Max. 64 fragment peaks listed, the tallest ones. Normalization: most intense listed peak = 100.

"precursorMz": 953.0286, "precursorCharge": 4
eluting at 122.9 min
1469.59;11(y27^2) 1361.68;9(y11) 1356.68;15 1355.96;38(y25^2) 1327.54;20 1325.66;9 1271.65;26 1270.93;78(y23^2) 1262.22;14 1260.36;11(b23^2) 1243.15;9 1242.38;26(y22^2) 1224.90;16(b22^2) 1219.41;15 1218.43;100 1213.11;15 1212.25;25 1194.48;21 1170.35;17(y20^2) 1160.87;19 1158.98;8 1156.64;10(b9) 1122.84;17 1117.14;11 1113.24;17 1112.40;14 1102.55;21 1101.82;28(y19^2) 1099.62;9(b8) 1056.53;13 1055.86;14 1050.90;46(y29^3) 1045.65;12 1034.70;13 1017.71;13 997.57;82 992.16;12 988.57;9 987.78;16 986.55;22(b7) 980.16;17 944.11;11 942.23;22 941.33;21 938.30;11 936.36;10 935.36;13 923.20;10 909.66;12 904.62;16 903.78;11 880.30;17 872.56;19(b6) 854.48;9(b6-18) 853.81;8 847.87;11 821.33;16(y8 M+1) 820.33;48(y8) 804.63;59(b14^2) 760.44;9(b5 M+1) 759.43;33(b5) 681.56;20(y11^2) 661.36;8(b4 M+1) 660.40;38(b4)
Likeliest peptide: (+229.16)-TITDVINIGIGGSDLGPLMVTEALK(+229.16)PYSSGGPR with a sodium ion in place of a proton (+21.982 Da); the site is not settled
Chance of being right: 40%
Could also be: none found

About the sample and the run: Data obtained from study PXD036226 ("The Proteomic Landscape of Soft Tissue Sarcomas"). The sample originates from Homo sapiens. For digestion, trypsin was used. Precursors were fragmented using CID; instrument: Orbitrap Fusion Lumos. The fragment scans are low resolution (about ±0.5 m/z).